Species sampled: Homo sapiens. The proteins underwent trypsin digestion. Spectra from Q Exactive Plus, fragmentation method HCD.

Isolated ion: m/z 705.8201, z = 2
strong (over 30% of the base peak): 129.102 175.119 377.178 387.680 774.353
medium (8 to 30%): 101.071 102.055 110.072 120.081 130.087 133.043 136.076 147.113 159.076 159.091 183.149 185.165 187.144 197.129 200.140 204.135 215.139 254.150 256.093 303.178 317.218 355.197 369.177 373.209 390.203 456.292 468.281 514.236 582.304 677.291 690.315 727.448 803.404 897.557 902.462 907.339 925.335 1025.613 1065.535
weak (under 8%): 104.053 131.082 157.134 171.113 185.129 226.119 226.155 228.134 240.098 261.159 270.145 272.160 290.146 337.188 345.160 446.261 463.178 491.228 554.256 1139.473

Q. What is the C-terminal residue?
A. R, arginine.

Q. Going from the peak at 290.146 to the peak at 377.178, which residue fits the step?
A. The gap equals 87.032 and corresponds to serine (S), which has a residue mass of 87.032.

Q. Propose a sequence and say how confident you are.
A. GTLTLC[Trioxidation]PYHSDR
Confidence in the match: 90%
Next best: nothing close

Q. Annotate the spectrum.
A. 175.119 [y1]; 290.146 [y2]; 377.178 [y3]; 514.236 [y4]; 774.353 [y6]; 387.680 [y6^2+]; 463.178 [y7^2+]; 1139.473 [y9]; 159.076 [b2]; 272.160 [b3]; 373.209 [b4]; 907.339 [y7-H2O]; 254.150 [b3-H2O]; 355.197 [b4-H2O]; 468.281 [b5-H2O]; 131.082 [a2]; 187.144 [internal-TL-CO]; 197.129 [internal-TL-H2O]; 215.139 [internal-TL]; 110.072 [immonium H]; 136.076 [immonium Y]

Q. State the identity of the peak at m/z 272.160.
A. At m/z 272.160: b3, corresponding to the first 3 residues (GTL), charge 1+.

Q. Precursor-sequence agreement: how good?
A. Referenced to the computed m/z of 705.8195, the error is +0.8 ppm.

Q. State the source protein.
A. 26S proteasome non-ATPase regulatory subunit 2 (PSMD2, Q13200), residues 774 to 785.

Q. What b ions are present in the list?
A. b2, b3 and b4.